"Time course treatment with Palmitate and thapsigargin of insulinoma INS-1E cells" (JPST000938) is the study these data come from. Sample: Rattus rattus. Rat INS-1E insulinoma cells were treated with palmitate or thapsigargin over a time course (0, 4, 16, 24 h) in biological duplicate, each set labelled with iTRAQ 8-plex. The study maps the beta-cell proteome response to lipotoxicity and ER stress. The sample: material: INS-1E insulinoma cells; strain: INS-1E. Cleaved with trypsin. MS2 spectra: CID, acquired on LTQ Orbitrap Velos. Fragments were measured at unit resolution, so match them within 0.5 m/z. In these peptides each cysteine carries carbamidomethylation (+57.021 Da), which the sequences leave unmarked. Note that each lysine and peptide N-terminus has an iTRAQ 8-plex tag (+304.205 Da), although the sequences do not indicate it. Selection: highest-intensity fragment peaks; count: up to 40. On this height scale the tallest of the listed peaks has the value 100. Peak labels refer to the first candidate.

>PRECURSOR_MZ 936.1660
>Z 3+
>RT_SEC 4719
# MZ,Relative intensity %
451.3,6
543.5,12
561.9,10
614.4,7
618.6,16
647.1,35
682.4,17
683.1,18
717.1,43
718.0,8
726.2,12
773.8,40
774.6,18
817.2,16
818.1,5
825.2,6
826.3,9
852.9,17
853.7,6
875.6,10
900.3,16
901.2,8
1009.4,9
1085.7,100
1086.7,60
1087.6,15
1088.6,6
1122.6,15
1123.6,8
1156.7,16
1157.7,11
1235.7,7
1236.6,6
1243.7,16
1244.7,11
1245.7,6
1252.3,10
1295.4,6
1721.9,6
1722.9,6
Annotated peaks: 451.3 [y1 +K] | 614.4 [y2 +Y] | 875.6 [y4 +TC] | 1085.7 [y6 +PL] | 543.5 [y6++] | 1156.7 [y7 +A] | 1243.7 [y8 +S] | 1009.4 [b6] | 1122.6 [b7 +I] | 561.9 [b7++] | 1235.7 [b8 +L] | 618.6 [b8++] | 647.1 [b9++ +G] | 682.4 [b10++ +A] | 726.2 [b11++ +S] | 826.3 [b13++ +LS] | 1721.9 [b14 +A] | 717.1 [b11-H2O++] | 773.8 [b12-H2O++] | 817.2 [b13-H2O++] | 1086.7 [y6 M+1] | 1123.6 [b7 M+1] | 1157.7 [y7 M+1] | 1236.6 [b8 M+1] | 1244.7 [y8 M+1] | 1722.9 [b14 M+1]
ID: ELM(ox)GEEILGASLSAPLTCYK 0.99
Monoisotopic mass: 2805.4754 Da
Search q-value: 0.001